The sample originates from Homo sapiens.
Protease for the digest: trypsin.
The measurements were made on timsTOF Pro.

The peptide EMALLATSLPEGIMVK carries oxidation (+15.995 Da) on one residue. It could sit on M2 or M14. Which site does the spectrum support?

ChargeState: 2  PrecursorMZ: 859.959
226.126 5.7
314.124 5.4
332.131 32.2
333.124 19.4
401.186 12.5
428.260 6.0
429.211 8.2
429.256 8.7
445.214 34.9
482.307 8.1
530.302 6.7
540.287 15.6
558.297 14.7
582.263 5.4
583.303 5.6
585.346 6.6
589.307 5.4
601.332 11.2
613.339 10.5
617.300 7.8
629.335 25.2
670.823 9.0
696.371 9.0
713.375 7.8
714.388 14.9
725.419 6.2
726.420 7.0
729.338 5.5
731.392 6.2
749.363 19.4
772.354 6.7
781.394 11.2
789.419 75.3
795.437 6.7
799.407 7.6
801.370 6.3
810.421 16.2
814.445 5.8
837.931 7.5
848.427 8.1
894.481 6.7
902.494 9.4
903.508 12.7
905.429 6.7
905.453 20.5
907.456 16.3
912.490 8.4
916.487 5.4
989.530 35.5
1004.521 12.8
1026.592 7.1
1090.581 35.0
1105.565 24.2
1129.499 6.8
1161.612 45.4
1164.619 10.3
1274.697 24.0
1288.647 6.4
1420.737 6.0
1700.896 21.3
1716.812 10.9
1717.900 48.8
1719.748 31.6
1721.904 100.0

M14, not M2, is consistent with y7+ at 789.419, y9+ at 989.530 and y11+ at 1161.612. The site of modification is M14; the peptide is EMALLATSLPEGIM[Oxidation]VK.

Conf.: 0.99
Fragment assignments:
mz,ion
789.419,y7+
902.494,y8+ +L
989.530,y9+ +S
1090.581,y10+ +T
1161.612,y11+ +A
1274.697,y12+ +L
795.437,y15++ +MAL
332.131,b3+ +EMA
445.214,b4+ +L
558.297,b5+ +L
629.335,b6+ +A
725.419,y7-CH4SO+
540.287,b5-H2O+
799.407,b8-H2O+
912.490,b9-H2O+
530.302,a5+
429.256,int MALL